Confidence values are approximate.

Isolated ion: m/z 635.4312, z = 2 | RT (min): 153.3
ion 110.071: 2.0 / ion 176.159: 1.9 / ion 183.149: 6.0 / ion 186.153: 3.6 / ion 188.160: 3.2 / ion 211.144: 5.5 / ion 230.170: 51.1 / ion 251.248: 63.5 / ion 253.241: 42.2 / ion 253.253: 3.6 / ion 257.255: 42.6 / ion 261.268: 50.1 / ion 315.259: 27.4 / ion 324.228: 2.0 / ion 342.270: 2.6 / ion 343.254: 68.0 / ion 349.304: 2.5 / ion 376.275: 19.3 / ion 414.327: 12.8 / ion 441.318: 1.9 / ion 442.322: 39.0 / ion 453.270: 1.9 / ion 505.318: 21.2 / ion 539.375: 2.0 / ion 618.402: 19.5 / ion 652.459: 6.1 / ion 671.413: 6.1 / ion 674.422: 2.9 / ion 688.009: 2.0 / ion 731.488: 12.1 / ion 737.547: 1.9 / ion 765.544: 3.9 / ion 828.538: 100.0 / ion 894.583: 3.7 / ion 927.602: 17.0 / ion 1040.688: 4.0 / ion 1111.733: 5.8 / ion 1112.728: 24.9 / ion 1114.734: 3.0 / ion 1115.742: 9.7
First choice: [TMT6plex]-LVPILEK[TMT6plex] 55%; alternatively [TMT6plex]-LPVILEK[TMT6plex] 10%; alternatively [TMT6plex]-LPVLLEK[TMT6plex] 10%; alternatively another sequence or form 25%
Neutral mass: 1268.848 Da
Matched peaks, assuming the first: 828.538 y5; 343.254 b1; 230.170 cleaved tag; 442.322 b2; 315.259 a1; 505.318 y2; 618.402 y3; 376.275 y1; 927.602 y6; 414.327 a2; 731.488 y4; 652.459 b4; 183.149 int. PI-CO; 211.144 int. PI; 765.544 b5; 894.583 b6; 324.228 int. PIL; 539.375 b3; 453.270 int. PILE; 737.547 a5

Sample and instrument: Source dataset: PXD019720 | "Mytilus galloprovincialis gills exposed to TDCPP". The sample was obtained from Mytilus galloprovincialis. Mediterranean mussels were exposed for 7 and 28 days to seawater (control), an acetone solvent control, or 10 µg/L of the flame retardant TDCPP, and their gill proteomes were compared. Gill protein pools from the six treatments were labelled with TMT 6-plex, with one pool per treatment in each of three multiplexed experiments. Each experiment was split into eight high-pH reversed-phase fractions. Conditions of this sample: run type: fraction series; material: gills; mixed conditions: control, solvent control (acetone) and TDCPP 10 µg/L at 7 and 28 days; extract: high pH reversed-phase peptide fraction; fraction: fraction 7. Proteins were cut into peptides with trypsin. Measurements were performed with LTQ Orbitrap Elite as the instrument.